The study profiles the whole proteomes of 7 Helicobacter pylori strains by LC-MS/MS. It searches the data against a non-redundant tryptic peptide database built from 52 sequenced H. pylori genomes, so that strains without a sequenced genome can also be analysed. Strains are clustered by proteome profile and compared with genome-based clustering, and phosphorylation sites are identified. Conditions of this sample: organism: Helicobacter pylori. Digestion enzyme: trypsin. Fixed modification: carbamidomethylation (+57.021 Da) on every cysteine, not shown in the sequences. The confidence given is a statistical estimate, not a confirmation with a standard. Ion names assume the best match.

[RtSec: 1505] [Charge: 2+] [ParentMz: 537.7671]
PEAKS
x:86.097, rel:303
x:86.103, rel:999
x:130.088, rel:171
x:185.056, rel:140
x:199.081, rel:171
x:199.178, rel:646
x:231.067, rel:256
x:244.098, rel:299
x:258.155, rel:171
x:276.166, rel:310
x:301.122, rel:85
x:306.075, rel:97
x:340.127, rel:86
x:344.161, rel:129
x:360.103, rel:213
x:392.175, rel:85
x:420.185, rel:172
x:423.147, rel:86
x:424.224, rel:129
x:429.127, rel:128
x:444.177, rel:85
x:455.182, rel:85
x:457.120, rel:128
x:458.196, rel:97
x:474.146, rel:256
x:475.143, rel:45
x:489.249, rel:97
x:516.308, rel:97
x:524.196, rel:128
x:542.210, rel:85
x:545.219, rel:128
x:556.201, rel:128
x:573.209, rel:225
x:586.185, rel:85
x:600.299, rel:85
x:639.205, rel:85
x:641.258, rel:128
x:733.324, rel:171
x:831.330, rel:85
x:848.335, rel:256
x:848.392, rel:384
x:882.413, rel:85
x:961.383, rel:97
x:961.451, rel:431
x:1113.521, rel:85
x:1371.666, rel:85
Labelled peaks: 276.166 = y2+ +EK; 489.249 = y4+ +NV; 733.324 = y6+ +DE; 848.335 = y7+ +D; 961.451 = y8+ +L; 130.088 = y1-NH3+; 600.299 = y5-H2O+; 831.330 = y7-NH3+; 199.178 = a2+; 360.103 = int. DDE; 474.146 = int. DDEN; 86.097 = Imm-L/I; 475.143 = int. DDEN isotope
Potential peptides:
1. ILDDENVEK 99%
Calculated monoisotopic mass: 1073.5241 Da
Intensity explained: 37%
Bonds covered: 5 of 8
Observed mass: 1073.520 Da